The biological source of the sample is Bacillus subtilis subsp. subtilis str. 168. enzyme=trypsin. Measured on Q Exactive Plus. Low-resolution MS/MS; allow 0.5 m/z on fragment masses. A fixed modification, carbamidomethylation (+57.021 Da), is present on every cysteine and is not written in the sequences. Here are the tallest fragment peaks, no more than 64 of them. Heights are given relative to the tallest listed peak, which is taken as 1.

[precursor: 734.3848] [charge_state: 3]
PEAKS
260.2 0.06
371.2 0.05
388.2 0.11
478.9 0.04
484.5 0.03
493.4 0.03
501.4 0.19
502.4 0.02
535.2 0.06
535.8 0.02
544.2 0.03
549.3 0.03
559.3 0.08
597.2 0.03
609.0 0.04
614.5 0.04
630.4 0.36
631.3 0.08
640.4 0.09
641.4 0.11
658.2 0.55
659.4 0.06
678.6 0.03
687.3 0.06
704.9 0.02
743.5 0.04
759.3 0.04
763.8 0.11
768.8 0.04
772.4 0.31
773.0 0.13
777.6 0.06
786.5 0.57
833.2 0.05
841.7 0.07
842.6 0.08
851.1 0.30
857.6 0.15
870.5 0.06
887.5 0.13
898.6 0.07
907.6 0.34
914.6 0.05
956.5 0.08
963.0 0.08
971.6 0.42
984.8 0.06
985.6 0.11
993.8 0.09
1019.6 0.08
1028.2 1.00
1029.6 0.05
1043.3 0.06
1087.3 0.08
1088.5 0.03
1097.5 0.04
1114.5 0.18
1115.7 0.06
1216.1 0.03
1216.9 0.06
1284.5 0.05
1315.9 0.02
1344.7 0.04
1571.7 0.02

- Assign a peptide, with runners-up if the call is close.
    NTTQNVTQSLEQNIELQLK, probability 99%

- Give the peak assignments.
  260.2 -> y2; 371.2 -> y3-17; 388.2 -> y3; 493.4 -> y8^2; 501.4 -> y4; 502.4 -> y4 isotope; 544.2 -> b10^2; 559.3 -> b5; 609.0 -> b11^2; 614.5 -> y10^2; 630.4 -> y5; 631.3 -> y5 isotope; 640.4 -> b6-18; 641.4 -> b6-17; 658.2 -> b6 or y11^2; 743.5 -> y6; 759.3 -> b7; 763.8 -> y13-17^2 or y13-18^2; 772.4 -> y13^2; 777.6 -> b14-18^2; 786.5 -> b14^2; 851.1 -> b15^2; 857.6 -> y7; 887.5 -> b8; 898.6 -> b16-18^2; 907.6 -> b16^2; 956.5 -> b9-18; 971.6 -> b17^2; 985.6 -> y8; 993.8 -> y17^2; 1028.2 -> b18^2; 1114.5 -> y9; 1115.7 -> y9 isotope; 1344.7 -> b12; 1571.7 -> b14

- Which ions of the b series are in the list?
  b5, b7, b8, b10, b11, b12, b14, b15, b16, b17 and b18.